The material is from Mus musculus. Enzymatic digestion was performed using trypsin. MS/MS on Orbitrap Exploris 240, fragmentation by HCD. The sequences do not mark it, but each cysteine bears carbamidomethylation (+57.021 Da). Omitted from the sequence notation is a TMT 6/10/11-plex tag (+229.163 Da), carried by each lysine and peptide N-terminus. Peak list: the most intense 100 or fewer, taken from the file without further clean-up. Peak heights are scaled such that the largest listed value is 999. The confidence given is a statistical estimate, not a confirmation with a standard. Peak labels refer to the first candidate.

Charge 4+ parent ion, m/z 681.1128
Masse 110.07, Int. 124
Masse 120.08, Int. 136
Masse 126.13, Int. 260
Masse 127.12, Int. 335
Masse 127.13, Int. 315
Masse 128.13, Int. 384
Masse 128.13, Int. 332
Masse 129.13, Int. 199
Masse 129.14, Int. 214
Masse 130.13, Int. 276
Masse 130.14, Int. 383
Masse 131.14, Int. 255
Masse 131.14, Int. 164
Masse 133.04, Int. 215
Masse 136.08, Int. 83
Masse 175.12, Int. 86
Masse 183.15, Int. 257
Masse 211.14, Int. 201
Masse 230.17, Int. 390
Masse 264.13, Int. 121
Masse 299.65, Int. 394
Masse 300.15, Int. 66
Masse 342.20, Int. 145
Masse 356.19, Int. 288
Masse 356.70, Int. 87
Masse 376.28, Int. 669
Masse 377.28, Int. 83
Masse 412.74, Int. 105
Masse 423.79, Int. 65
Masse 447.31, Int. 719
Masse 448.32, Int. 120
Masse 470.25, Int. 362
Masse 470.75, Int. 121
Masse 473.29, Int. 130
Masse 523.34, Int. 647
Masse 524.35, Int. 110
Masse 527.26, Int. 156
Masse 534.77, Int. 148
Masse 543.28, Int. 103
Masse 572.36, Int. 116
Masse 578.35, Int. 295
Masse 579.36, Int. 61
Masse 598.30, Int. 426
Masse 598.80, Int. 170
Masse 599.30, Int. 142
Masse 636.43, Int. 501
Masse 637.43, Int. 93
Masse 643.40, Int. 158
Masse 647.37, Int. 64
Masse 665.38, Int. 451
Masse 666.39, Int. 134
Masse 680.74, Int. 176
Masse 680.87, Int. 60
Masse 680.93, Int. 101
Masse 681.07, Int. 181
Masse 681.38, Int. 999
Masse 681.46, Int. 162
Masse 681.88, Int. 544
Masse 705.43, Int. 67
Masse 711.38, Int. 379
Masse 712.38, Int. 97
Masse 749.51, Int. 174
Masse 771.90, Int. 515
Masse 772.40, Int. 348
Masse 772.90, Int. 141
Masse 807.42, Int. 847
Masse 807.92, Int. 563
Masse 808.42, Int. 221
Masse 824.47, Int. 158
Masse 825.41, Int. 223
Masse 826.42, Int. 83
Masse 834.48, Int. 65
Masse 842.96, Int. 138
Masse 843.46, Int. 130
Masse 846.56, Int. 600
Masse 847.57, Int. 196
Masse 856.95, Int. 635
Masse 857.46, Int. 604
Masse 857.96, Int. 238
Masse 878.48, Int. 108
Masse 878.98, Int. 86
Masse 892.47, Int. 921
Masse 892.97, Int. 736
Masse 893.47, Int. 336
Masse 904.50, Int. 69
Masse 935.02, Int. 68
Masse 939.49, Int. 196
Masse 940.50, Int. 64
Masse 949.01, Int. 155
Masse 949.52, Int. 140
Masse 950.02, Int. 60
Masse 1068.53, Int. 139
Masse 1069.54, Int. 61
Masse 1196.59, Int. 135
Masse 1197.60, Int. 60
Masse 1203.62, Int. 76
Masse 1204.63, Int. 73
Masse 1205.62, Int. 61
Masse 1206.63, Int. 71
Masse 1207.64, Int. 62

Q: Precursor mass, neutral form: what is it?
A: The neutral mass is 2720.422 Da, from (m/z − 1.00728) × 4.

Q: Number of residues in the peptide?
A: The peptide has 21 residues.

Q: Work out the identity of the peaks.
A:
reporter: 126.13
reporter: 127.12
reporter: 127.13
reporter: 128.13
reporter: 128.13
reporter: 129.13
reporter: 129.14
reporter: 130.13
reporter: 130.14
reporter: 131.14
reporter: 131.14
Imm-C(cam): 133.04
cleaved tag: 230.17
y1: 376.28
y1 isotope: 377.28
y2: 447.31
y2 isotope: 448.32
b3: 473.29
b4: 572.36
y3: 578.35
y3 isotope: 579.36
b5: 643.40
y4-H2O: 647.37
y4: 665.38
y4 isotope: 666.39
b12++: 771.90
b12++ isotope: 772.40
b12++ 2nd isotope: 772.90
b13++: 807.42
b13++ isotope: 807.92
b13++ 2nd isotope: 808.42
y5: 825.41
y5 isotope: 826.42
b14++: 856.95
b14++ isotope: 857.46
b14++ 2nd isotope: 857.96
b15++: 892.47
b15++ isotope: 892.97
b15++ 2nd isotope: 893.47
b16++: 949.01
b16++ isotope: 949.52
b16++ 2nd isotope: 950.02

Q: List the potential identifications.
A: TAAVALQEEREDAVALCSMAK 0.99

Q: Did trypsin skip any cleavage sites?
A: Missed after R10; count 1.

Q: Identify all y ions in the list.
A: y1, y2, y3, y4 and y5.

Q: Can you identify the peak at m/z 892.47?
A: The signal at m/z 892.47 is annotated b15++: the first 15 residues (TAAVALQEEREDAVA), charge 2+.